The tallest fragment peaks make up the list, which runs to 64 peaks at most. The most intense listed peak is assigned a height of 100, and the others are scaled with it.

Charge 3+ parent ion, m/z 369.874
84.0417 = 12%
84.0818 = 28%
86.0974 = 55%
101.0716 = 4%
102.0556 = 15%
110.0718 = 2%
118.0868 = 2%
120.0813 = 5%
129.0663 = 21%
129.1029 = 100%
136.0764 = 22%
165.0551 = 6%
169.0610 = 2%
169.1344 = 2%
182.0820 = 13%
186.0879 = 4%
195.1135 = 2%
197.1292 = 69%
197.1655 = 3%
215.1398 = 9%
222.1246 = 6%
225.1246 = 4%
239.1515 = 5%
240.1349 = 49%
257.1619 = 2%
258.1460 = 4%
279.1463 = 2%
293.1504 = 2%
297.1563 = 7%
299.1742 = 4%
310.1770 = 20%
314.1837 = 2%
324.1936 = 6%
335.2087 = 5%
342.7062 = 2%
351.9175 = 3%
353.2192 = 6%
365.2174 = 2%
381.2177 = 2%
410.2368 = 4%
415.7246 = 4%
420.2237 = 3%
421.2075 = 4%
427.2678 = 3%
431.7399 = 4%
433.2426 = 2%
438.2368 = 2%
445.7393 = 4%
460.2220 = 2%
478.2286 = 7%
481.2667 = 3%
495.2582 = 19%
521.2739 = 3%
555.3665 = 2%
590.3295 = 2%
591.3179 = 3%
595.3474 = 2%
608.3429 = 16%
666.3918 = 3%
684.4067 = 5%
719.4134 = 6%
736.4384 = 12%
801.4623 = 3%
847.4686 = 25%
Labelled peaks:
  182.0820 y1
  310.1770 y2
  438.2368 y3
  495.2582 y4
  608.3429 y5
  736.4384 y6
  433.2426 y7++
  293.1504 y2-NH3
  420.2237 y3-H2O
  421.2075 y3-NH3
  478.2286 y4-NH3
  591.3179 y5-NH3
  719.4134 y6-NH3
  847.4686 y7-H2O
  225.1246 b2-H2O
  595.3474 b5-H2O
  102.0556 a1
  215.1398 a2
  299.1742 int(LGQ)
  314.1837 int(GQK)
  427.2678 int(KLGQ)
  84.0818 imm K-NH3
  86.0974 imm L/I
  101.0716 imm Q
  136.0764 imm Y
Sequence: EIEKLGQKY [high]
Mods: none; Calculated monoisotopic mass: 1106.5972 Da; Backbone bonds with an ion: 7 of 8; Order not fixed by the main ion series: E1-I2

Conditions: The biological source of the sample is Homo sapiens. No protease was used to prepare these peptides. Source instrument: orbitrap.